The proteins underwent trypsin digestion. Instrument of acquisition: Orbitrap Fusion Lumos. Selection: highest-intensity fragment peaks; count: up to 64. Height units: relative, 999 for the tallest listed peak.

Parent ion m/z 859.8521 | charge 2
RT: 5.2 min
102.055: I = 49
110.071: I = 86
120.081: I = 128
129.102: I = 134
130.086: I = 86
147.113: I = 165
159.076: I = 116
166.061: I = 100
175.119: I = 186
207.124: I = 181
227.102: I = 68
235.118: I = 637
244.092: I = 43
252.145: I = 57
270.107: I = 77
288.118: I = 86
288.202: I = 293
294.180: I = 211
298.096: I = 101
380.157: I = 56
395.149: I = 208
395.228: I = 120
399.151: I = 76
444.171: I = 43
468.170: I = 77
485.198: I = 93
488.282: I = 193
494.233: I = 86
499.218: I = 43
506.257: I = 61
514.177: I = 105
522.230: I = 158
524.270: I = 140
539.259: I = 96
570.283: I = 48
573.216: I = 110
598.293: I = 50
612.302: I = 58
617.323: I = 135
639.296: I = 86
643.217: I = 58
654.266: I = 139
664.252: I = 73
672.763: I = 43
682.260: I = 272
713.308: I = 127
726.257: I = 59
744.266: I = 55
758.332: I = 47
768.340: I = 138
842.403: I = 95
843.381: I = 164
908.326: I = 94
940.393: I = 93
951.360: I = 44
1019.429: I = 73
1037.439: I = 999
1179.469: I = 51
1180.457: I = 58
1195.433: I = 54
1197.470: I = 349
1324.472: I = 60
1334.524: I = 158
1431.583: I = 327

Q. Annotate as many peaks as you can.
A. 102.055 is immonium E; 110.071 is immonium H; 120.081 is immonium F; 129.102 is y1-H2O; 130.086 is y1-NH3; 147.113 is y1; 159.076 is b2; 207.124 is int(PH-CO); 227.102 is int(EP); 235.118 is int(PH); 270.107 is b3-H2O; 288.118 is b3; 294.180 is y2; 298.096 is int(HC[Carbamidomethyl]); 395.149 is int(PHC[Carbamidomethyl]); 395.228 is y3; 399.151 is int(PGDE); 494.233 is a5; 506.257 is y4-H2O; 514.177 is int(PGDED); 522.230 is b5; 524.270 is y4; 639.296 is y5; 643.217 is int(PGDEDE); 654.266 is a6; 664.252 is b6-H2O; 682.260 is b6; 768.340 is y6; 940.393 is y8; 951.360 is b9; 1019.429 is y9-H2O; 1037.439 is y9; 1179.469 is y10-H2O; 1195.433 is b11; 1197.470 is y10; 1324.472 is b12; 1334.524 is y11; 1431.583 is y12

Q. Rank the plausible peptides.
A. TGEPHC[Carbamidomethyl]PGDEDETFK
Confidence in the match: 99%
Other contenders: none in contention

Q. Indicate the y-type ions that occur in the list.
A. y1, y2, y3, y4, y5, y6, y8, y9, y10, y11 and y12.

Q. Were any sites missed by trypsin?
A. There are none.

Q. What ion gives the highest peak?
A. m/z 1037.439 is assigned as y9, that is, the last 9 residues (PGDEDETFK), charge 1+.